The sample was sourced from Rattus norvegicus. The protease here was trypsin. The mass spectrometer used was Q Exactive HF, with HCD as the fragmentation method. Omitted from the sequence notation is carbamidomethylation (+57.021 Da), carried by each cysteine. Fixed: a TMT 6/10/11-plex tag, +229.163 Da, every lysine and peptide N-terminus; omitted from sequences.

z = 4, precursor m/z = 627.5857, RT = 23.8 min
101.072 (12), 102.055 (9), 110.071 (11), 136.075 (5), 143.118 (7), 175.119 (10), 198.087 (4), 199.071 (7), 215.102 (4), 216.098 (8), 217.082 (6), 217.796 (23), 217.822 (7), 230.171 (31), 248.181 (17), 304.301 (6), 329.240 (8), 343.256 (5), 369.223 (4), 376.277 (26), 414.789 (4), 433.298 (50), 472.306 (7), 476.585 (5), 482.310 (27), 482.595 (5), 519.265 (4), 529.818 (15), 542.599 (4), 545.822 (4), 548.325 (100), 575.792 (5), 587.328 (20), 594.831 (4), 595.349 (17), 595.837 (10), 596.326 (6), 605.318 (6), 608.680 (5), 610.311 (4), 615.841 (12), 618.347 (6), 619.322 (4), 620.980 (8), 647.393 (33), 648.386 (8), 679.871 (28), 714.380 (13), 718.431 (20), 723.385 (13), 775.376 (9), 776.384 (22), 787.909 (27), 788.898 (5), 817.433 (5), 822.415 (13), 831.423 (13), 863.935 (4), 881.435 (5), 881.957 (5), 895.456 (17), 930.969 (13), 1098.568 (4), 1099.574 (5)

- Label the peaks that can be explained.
  376.277	y1 +K
433.298	y2 +G
548.325	y3 +N[Deamidated]
647.393	y4 +V
718.431	y5 +A
343.256	b1 +I
414.789	b3^2 +QK
472.306	b4^2 +D
529.818	b5^2 +D
587.328	b6^2 +D
615.841	b7^2 +G
679.871	b8^2 +Q
723.385	b9^2 +S
787.909	b10^2 +E
831.423	b11^2 +S
895.456	b12^2 +Q
930.969	b13^2 +A
714.380	b9-H2O^2
822.415	b11-H2O^2
198.087	int. QS-H2O
199.071	int. SE-H2O
215.102	int. VN[Deamidated]
216.098	int. QS
217.082	int. SE
101.072	immonium Q
102.055	immonium E
230.171	tag ion

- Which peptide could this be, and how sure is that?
  IQKDDDGQSESQAVN[Deamidated]GK
Match confidence: 0.99